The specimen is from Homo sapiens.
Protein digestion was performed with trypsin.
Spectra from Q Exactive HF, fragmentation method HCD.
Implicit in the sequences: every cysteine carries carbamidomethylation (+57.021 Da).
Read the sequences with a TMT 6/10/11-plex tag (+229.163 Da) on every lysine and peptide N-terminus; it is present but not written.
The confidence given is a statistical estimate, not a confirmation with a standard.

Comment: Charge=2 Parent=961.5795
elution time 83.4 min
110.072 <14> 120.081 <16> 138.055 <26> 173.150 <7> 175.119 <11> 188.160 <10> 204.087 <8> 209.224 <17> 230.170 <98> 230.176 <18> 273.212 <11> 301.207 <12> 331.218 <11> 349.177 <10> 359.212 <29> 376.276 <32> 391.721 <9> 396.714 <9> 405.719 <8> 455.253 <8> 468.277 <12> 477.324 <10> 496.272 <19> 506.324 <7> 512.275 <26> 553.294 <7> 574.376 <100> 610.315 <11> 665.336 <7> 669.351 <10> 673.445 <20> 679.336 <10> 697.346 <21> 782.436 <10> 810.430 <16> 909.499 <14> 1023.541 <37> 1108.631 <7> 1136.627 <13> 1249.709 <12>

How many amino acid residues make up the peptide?
Length: 14 residues.

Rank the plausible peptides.
EHGGSIVNIIVPTK
Confidence: very strong

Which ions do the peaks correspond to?
110.072 is H immonium; 230.170 is intact tag; 331.218 is a1; 359.212 is b1; 376.276 is y1; 455.253 is b7 2+; 468.277 is a2; 477.324 is y2; 496.272 is b2; 512.275 is b8 2+; 553.294 is b3; 574.376 is y3; 610.315 is b4; 669.351 is a5; 673.445 is y4; 679.336 is b5-H2O; 697.346 is b5; 782.436 is a6; 810.430 is b6; 909.499 is b7; 1023.541 is b8; 1108.631 is a9; 1136.627 is b9; 1249.709 is b10

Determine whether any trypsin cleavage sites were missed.
Missed cleavages: none.

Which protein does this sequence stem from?
Peroxisomal trans-2-enoyl-CoA reductase (PECR, Q9BY49), residues 149 to 162.

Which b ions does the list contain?
b1, b2, b3, b4, b5, b6, b7, b8, b9 and b10.

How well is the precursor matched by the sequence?
Taking 961.5774 as the calculated m/z, the error equals +2.2 ppm.